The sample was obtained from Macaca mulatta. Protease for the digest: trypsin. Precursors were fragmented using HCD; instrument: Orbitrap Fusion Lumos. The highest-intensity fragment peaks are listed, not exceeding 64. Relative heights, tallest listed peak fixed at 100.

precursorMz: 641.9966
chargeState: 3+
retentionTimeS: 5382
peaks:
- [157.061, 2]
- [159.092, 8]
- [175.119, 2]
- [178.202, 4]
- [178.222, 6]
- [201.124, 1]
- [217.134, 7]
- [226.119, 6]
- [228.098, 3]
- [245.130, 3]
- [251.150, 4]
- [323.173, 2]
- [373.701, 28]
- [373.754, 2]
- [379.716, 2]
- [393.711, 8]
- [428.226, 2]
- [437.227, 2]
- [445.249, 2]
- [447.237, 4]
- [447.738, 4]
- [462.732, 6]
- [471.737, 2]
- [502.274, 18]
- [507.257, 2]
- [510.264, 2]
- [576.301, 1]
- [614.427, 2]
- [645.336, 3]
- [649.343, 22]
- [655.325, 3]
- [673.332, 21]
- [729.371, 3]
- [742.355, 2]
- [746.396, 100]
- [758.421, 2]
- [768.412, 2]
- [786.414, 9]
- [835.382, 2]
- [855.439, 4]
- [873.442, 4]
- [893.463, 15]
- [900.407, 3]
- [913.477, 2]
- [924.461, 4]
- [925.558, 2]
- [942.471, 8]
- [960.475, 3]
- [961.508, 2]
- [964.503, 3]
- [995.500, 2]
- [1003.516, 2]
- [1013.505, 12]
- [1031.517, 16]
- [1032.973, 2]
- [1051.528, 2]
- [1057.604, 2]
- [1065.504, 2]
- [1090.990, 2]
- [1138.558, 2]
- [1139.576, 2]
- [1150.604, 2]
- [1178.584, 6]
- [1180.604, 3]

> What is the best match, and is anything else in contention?
* LHTTGYISSAFPFGAAQR (confident)

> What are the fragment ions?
{"y1+": 175.12, "IS internal": 201.12, "FP-CO internal": 217.13, "FP internal": 245.13, "b2+": 251.15, "y7++": 373.70, "b7++": 393.71, "y4-NH3+": 428.23, "b8++": 437.23, "y4+": 445.25, "y8++": 447.24, "y8++ M+1": 447.74, "b9-H2O++": 471.74, "y5+": 502.27, "b10-H2O++": 507.26, "b5+": 510.26, "a6+": 645.34, "y6+": 649.34, "b6-H2O+": 655.33, "b6+": 673.33, "y7-NH3+": 729.37, "y7+": 746.40, "a7+": 758.42, "b7-H2O+": 768.41, "b7+": 786.41, "b8-H2O+": 855.44, "b8+": 873.44, "y8+": 893.46, "b9-H2O+": 942.47, "b9+": 960.48, "y9+": 964.50, "a10+": 1003.52, "b10-H2O+": 1013.51, "b10+": 1031.52, "y10+": 1051.53, "y11+": 1138.56, "b11+": 1178.58}

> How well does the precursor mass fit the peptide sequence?
The calculated value is m/z 641.9952, and the resulting error is +2.1 ppm.

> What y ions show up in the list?
y1, y4, y5, y6, y7, y8, y9, y10 and y11.

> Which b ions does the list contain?
b2, b5, b6, b7, b8, b9, b10 and b11.